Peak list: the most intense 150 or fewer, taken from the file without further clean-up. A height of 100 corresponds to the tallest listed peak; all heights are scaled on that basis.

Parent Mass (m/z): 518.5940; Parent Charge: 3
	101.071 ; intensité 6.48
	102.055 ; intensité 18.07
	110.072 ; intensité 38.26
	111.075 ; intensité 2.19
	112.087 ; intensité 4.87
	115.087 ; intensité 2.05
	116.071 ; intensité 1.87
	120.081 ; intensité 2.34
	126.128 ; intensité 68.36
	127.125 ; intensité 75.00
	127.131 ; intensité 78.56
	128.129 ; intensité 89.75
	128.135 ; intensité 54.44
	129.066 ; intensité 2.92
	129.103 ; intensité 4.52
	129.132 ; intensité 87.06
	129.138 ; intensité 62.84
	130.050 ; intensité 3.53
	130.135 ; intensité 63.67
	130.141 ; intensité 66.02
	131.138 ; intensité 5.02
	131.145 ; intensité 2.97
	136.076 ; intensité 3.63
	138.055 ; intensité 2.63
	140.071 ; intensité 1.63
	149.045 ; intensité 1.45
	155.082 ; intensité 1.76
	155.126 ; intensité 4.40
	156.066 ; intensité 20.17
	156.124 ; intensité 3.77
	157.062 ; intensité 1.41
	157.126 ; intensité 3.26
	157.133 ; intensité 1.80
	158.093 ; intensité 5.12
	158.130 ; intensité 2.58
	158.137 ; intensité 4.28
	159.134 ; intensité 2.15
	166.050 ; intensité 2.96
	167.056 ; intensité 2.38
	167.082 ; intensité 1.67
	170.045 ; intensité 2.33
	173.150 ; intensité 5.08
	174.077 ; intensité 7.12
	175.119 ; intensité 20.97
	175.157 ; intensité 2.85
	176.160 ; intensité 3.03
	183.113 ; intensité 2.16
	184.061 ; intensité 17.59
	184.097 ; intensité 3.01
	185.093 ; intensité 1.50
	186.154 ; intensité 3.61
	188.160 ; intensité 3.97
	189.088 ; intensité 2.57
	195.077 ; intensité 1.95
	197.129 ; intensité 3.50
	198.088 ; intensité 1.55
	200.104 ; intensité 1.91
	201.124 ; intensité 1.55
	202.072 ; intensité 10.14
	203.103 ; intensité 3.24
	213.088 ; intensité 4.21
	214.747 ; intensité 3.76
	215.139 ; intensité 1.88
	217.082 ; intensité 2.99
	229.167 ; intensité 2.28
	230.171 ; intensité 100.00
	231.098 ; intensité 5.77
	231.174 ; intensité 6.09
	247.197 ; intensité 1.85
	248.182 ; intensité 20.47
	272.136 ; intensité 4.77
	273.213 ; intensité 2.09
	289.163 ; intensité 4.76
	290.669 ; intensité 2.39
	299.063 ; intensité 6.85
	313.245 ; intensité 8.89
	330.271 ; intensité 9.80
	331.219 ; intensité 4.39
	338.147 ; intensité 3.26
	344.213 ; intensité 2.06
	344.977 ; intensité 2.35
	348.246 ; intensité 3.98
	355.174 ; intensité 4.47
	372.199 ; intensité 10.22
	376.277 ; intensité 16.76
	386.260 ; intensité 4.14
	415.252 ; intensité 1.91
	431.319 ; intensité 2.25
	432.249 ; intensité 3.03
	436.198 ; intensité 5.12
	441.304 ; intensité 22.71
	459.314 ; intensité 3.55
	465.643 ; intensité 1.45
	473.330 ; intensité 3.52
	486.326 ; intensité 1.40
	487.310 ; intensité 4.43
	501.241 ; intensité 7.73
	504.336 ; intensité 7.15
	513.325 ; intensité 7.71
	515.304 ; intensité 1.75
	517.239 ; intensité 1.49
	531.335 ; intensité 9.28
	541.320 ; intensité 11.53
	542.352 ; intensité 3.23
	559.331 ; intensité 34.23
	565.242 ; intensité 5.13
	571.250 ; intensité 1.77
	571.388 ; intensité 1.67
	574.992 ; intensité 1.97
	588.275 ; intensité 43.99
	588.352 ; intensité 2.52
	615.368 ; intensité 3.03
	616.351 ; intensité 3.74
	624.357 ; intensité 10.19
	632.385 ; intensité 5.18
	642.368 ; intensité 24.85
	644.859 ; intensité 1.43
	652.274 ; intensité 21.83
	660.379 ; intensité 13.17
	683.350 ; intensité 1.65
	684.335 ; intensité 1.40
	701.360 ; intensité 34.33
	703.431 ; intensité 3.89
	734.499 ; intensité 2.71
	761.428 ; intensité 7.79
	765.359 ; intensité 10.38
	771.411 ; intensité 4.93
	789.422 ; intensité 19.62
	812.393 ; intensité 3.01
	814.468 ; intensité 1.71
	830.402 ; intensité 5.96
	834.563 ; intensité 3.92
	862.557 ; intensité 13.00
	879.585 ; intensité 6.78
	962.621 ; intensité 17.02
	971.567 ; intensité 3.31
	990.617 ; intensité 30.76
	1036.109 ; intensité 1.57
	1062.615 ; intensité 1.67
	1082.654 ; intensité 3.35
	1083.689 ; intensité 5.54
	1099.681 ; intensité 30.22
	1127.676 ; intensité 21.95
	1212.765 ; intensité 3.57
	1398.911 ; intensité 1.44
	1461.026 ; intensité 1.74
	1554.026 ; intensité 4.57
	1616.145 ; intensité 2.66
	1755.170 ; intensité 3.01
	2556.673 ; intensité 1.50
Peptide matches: {"[+229.1629]-TK[+100.0160]TEISEM[+15.9949]NR": "90%"}
Mods: a TMT 6/10/11-plex tag on the N-terminus, succinylation on K2 and oxidation on M8 | Elemental formula: C60[13C]4H109N16[15N]O25S | Monoisotopic mass: 1552.7606 Da | Precursor mass error: -0.3 ppm | Bonds covered: 9 of 9 | Protein match: Keratin, type II cytoskeletal 8 (KRT8, P05787) | Protein positions: 303-312 | Organism: Homo sapiens | Residues whose order the peaks leave open: none
Matched peaks:
- y1 +R, 175.12
- y2 +N, 289.16
- y3 +M[+15.9949], 436.20
- y4 +E, 565.24
- y5 +S, 652.27
- y6 +I, 765.36
- b1 +[+229.1629]-T, 331.22
- b2 +K[+100.0160], 559.33
- b3 +T, 660.38
- b4 +E, 789.42
- y1-NH3, 158.09
- y2-NH3, 272.14
- y3-CH4SO, 372.20
- y4-CH4SO, 501.24
- y5-CH4SO, 588.28
- y6-CH4SO, 701.36
- y7-CH4SO, 830.40
- b2-H2O, 541.32
- b3-H2O, 642.37
- b4-H2O, 771.41
- a2, 531.34
- a3, 632.39
- a4, 761.43
- imm E, 102.06
- imm R-NH3, 112.09
- whole tag, 230.17
- reporter ion, 126.13
- reporter ion, 127.13
- reporter ion, 127.13
- reporter ion, 128.13
- reporter ion, 128.14
- reporter ion, 129.13
- reporter ion, 129.14
- reporter ion, 130.14
- reporter ion, 130.14
- reporter ion, 131.14
- reporter ion, 131.15
- whole tag isotope, 231.17

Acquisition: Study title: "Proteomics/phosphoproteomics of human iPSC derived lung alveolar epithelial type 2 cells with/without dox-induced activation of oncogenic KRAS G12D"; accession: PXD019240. Sample organism: Homo sapiens. Tryptic digestion, TMT 10-plex labelling of eight samples, pooling, basic reversed-phase HPLC into 12 fractions; each fraction analysed directly for proteome and after phosphopeptide enrichment; HCD on Q Exactive HF-X; MaxQuant/Andromeda peak lists. Recorded for this sample: strain: iPSC line with NKX2-1 GFP and SFTPC tdTomato reporters; material: iPSC-derived alveolar epithelial type 2 cells; genotype: doxycycline-inducible KRAS G12D in AAVS1; extract: whole proteome; tmt mix: doxycycline vs vehicle. The peptides result from digestion with trypsin. Mass spectrometer: Q Exactive HF-X. Peaks come from MaxQuant's processed lists, in which most multiply charged fragments are given as 1+.